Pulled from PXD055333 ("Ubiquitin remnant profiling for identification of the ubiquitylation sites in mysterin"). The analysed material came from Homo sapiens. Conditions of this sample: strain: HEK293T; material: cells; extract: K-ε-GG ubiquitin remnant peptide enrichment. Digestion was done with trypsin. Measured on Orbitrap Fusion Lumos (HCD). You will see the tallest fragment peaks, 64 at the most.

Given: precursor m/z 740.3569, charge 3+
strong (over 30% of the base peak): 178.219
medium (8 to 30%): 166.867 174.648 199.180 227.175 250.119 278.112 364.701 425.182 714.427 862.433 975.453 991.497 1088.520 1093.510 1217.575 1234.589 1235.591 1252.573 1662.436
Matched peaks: y8 (991.497), y10 +C(+57.02)T (1252.573), y15++ (862.433), b2 +NY (278.112), b3 +F (425.182), a2 (250.119)
Rank 1: NYFAITSGIC(+57.02)TGPK(+114.04)ADAYR (fairly high, 90%)
Calculated mass: 2218.0477 Da
Precursor error: +0.5 ppm
Share of listed intensity explained: 27%
Backbone bonds with an ion: 5 of 18
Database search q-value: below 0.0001
Source protein: Fidgetin-like protein 1 (FIGNL1, Q6PIW4)
Location: 17-35
Taxon: Homo sapiens
Measured neutral mass: 2218.049 Da